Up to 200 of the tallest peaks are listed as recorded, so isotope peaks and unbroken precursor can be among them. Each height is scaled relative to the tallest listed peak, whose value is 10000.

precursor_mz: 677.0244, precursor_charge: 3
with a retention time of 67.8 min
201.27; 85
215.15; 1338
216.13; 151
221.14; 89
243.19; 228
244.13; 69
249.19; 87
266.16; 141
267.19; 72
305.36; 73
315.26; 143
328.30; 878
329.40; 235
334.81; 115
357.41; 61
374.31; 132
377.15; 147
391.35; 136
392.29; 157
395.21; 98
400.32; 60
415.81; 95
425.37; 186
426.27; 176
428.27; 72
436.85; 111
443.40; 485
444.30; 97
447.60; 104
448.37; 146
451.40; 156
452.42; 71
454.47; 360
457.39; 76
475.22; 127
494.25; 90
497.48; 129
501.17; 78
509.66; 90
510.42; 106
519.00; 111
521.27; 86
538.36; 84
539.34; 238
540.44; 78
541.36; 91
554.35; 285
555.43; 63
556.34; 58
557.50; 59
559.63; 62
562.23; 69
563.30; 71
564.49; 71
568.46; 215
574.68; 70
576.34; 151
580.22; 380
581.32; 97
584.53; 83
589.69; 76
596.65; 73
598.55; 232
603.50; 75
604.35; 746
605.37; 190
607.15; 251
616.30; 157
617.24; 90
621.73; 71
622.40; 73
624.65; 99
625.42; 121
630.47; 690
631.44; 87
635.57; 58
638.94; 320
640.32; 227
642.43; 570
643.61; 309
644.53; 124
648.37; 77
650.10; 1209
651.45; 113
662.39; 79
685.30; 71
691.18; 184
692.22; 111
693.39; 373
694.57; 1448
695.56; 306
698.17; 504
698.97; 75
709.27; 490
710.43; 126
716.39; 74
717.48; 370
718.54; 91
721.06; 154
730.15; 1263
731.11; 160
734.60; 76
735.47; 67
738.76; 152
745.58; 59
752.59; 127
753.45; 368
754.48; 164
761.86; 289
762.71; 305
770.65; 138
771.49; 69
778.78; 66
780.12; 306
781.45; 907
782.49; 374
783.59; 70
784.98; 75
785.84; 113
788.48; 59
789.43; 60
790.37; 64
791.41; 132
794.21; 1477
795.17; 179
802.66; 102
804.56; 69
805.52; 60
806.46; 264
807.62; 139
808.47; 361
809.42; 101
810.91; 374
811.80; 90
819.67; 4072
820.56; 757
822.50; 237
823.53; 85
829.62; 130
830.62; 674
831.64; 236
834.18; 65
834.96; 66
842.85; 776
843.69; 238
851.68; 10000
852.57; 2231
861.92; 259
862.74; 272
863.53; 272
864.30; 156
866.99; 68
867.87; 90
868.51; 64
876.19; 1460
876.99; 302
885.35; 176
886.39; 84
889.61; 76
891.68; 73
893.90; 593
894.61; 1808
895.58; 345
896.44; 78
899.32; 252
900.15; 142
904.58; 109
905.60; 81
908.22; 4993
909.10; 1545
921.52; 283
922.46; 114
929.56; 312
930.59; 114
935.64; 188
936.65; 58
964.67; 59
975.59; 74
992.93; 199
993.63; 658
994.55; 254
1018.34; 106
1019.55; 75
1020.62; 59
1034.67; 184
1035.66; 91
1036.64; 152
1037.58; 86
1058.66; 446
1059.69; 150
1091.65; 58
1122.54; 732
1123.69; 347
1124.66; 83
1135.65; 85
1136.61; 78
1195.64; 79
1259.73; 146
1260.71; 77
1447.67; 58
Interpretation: (+304.21)-SM(+15.99)ELLVEHQAQDILT(-18.01) (0.85)
PTMs: an iTRAQ 8-plex tag on the N-terminus, oxidation on M2 and dehydration on T15
Elemental formula: C81[13C]7H145N22[15N]O29S
Matched intensity: 51%
Backbone bonds with an ion: 12 of 14
Precursor neutral mass: 2028.051 Da
Order not fixed by the main ion series: E3-L4, L14-T15
Peak identities: y2 215.15; y3 328.30; y4 443.40; y4 isotope 444.30; y8++ 454.47; b2 539.34; b2 isotope 540.44; y5-NH3 554.35; y5-NH3 isotope 555.43; y10++ 568.46; b8++ 630.47; a3 640.32; y6 642.43; y6 isotope 643.61; b9++ 694.57; b10++ 730.15; b4 781.45; b4 isotope 782.49; b11++ 794.21; y14++ 819.67; b12++ 851.68; b5 894.61; b5 isotope 895.58; b13++ 908.22; b6 993.63; b6 isotope 994.55; b7 1122.54; b7 isotope 1123.69

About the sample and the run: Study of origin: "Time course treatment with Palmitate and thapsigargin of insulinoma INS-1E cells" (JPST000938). The sample under study is from Rattus rattus. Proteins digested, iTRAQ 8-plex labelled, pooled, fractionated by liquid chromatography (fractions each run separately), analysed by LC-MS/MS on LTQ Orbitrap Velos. Sample conditions: material: INS-1E insulinoma cells; strain: INS-1E. Digest: trypsin. Instrument: LTQ Orbitrap Velos (fragmentation by CID). Fragments were measured at unit resolution, so match them within 0.5 m/z.